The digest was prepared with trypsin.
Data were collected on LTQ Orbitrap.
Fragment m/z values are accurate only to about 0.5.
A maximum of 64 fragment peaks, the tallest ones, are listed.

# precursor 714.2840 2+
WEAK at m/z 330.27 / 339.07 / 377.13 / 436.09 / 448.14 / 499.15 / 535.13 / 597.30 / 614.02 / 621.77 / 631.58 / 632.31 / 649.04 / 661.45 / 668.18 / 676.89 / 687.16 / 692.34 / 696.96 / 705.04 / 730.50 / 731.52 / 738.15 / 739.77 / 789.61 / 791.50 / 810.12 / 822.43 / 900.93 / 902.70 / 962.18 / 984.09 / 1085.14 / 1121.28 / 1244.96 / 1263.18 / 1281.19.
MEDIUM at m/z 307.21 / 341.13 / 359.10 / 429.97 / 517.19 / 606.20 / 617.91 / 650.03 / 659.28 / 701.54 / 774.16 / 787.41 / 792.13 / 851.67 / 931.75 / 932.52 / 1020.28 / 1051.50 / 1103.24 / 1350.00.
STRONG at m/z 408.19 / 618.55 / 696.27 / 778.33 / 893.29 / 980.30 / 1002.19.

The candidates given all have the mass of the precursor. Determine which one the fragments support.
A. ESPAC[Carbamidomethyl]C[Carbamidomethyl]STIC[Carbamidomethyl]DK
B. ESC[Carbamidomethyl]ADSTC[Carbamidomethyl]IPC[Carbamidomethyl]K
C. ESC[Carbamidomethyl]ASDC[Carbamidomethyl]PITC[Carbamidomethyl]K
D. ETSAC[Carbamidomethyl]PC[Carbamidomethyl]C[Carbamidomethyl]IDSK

(C)

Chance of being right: 99%
Annotation: 980.30 is y8+; 408.19 is y3+; 618.55 is y5+; 778.33 is y6+; 893.29 is y7+; 606.20 is y10++; 792.13 is b7-H2O+; 1051.50 is y9+; 1020.28 is b9+; 650.03 is b6+ or y11++; 307.21 is y2+; 429.97 is b4-H2O+; 1103.24 is b10-H2O+; 517.19 is b5-H2O+; 359.10 is b3-H2O+; 1121.28 is b10+; 810.12 is b7+; 448.14 is b4+; 597.30 is y10-H2O++; 377.13 is b3+; 535.13 is b5+